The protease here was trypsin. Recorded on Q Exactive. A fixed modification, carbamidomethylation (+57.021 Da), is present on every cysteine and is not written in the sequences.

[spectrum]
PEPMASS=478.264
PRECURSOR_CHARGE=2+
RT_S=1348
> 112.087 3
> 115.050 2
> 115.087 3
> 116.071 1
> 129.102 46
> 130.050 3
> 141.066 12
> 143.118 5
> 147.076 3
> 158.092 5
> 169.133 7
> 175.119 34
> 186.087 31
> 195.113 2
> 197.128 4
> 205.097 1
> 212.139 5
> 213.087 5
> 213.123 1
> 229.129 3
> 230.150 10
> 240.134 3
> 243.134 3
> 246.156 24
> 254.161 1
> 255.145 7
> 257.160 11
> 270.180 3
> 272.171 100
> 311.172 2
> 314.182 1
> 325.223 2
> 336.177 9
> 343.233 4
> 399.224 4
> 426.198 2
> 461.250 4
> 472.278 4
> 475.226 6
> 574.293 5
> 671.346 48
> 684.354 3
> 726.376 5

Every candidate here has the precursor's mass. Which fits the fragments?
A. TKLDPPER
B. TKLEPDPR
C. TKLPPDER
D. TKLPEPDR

TKLEPDPR, listed as B. The number of matched b and y ions is 4 for A, 7 for B, 4 for C and 4 for D.

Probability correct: 0.98
Interpreted peaks: {"112.087": "imm R-NH3", "158.092": "y1-NH3", "175.119": "y1", "212.139": "b2-H2O", "213.087": "int PD", "213.123": "b2-NH3", "230.150": "b2", "243.134": "int LE", "254.161": "y2-H2O", "255.145": "y2-NH3", "272.171": "y2", "325.223": "b3-H2O", "343.233": "b3", "472.278": "b4", "684.354": "b6", "726.376": "y6"}